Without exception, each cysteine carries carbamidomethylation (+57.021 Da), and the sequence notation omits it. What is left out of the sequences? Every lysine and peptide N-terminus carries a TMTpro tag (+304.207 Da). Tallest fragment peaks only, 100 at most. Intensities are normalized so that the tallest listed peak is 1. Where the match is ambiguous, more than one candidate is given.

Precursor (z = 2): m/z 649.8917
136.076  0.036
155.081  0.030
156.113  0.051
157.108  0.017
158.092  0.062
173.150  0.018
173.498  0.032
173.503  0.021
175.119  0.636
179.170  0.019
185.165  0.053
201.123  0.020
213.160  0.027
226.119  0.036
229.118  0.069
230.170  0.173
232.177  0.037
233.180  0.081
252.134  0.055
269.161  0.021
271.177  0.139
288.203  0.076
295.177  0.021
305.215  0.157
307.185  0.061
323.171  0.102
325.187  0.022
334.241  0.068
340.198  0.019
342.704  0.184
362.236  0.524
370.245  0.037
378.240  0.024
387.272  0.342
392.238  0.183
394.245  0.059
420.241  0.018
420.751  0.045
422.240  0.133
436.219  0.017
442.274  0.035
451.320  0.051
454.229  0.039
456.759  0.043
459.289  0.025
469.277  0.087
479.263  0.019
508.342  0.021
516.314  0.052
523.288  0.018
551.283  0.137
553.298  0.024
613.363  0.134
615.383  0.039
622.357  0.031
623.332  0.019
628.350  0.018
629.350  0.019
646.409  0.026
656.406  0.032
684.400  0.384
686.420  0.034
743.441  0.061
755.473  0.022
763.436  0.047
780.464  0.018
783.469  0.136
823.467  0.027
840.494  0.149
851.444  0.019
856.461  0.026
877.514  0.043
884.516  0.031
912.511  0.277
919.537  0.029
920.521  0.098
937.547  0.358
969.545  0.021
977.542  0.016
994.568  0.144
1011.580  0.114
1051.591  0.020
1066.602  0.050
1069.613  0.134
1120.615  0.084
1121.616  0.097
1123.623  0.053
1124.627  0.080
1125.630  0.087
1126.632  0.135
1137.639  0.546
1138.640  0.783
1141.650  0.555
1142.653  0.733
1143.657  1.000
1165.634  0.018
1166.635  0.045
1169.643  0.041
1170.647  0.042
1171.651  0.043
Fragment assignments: 175.12 (y1+), 288.20 (y2+), 387.27 (y3+), 516.31 (y4+), 615.38 (y5+), 686.42 (y6+), 743.44 (y7+), 840.49 (y8+), 420.75 (y8++), 937.55 (y9+), 469.28 (y9++), 362.24 (b1+), 459.29 (b2+), 613.36 (b4+), 684.40 (b5+), 783.47 (b6+), 912.51 (b7+), 1011.58 (b8+), 157.11 (y1-H2O+), 158.09 (y1-NH3+), 271.18 (y2-NH3+), 370.25 (y3-NH3+), 823.47 (y8-NH3+), 919.54 (y9-H2O+), 920.52 (y9-NH3+), 334.24 (a1+), 656.41 (a5+), 755.47 (a6+), 884.52 (a7+), 226.12 (internal PGA), 252.13 (internal PPG), 323.17 (internal PPGA), 325.19 (internal PGAV), 422.24 (internal PPGAV), 454.23 (internal PGAVE), 551.28 (internal PPGAVE), 553.30 (internal PGAVEV), 305.22 (intact tag)
ID: GPPGAVEVIR
Confidence: very strong, 99%
Runners-up: nothing close
Modified residues: only the fixed ones
Monoisotopic mass: 1297.7679 Da
Precursor mass error: +0.7 ppm
Share of listed intensity explained: 42%
Bond coverage: 9 of 9
Measured neutral mass: 1297.769 Da

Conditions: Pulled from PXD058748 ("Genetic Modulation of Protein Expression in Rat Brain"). The origin of the sample is Rattus norvegicus. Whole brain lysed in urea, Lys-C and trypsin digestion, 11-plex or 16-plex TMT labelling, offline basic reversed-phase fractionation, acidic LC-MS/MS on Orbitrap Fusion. Conditions of this sample: material: whole brain. Proteins were cut into peptides with trypsin. Spectra were acquired by HCD fragmentation; the instrument was Orbitrap Fusion.